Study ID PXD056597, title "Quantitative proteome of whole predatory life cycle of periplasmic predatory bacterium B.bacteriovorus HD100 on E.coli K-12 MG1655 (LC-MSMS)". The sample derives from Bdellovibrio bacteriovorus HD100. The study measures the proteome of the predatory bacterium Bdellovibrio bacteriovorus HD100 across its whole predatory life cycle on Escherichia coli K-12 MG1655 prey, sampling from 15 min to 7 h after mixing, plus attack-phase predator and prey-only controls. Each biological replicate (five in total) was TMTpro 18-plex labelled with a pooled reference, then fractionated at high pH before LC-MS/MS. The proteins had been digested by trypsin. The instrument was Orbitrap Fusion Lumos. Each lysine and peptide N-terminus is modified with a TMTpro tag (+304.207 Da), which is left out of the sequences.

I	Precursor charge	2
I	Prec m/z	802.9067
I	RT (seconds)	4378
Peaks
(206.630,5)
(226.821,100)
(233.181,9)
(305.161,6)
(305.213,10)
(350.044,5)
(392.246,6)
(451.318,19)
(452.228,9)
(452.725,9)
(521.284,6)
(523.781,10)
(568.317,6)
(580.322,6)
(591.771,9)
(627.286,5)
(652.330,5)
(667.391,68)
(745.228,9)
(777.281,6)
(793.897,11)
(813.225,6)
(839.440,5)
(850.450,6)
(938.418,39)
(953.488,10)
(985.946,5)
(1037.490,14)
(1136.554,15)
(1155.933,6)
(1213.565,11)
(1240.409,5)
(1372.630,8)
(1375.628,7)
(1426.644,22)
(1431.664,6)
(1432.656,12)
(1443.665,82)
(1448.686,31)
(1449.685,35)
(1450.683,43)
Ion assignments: y2-NH3+ at 305.161; whole tag at 305.213; b1+ at 392.246; y3-NH3+ at 452.228; b2+ at 521.284; y4+ at 568.317; b3+ at 652.330; y5+ at 667.391; precursor-H2O++ at 793.897; y7+ at 839.440; b6+ at 938.418; y8+ at 953.488; b7+ at 1037.490; b8+ at 1136.554; y10+ at 1213.565
Match: SEMNGDVVFFR (confidence 0.99)
Mods: only the fixed ones
Formula: C65[13C]7H110N16[15N]2O21S
Monoisotopic mass: 1603.7989 Da
Precursor error: -0.0 ppm
Taxon: Bdellovibrio bacteriovorus
Order not fixed by the main ion series: G5-D6, F9-R11